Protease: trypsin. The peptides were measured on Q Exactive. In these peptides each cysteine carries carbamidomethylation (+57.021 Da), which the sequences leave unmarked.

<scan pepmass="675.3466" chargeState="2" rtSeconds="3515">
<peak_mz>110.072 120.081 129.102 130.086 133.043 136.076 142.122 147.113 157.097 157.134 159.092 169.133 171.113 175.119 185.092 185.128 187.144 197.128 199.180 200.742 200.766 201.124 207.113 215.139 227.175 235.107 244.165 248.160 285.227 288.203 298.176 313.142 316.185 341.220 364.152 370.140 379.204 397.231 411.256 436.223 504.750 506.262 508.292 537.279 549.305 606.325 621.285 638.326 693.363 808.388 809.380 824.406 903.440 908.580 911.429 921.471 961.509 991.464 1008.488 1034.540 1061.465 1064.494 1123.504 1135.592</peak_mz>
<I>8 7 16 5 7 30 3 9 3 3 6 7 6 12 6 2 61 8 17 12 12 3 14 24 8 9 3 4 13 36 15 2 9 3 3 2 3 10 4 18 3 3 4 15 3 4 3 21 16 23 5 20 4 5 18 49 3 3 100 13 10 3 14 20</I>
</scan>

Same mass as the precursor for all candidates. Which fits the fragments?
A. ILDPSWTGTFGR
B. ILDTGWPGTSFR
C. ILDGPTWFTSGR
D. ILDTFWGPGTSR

A, which is ILDPSWTGTFGR. A count of matched b and y ions gives 10 for A, 5 for B, 5 for C and 5 for D.

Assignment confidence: 99%
Fragment ions: {"175.12": "y1+", "379.20": "y3+", "537.28": "y5+", "638.33": "y6+", "824.41": "y7+", "911.43": "y8+", "1008.49": "y9+", "504.75": "y9++", "1123.50": "y10+", "227.18": "b2+", "991.46": "y9-NH3+", "199.18": "a2+", "120.08": "immonium F", "159.09": "immonium W"}
Another precursor seems to contribute: TLTILDSGIGMTK (2+, m/z 675.37): y1+ 147.11, b2+ 215.14, y2+ 248.16, b3+ 316.19, y4+ 436.22, y5+ 549.31, y6+ 606.33, y7+ 693.36, y8+ 808.39, y9+ 921.47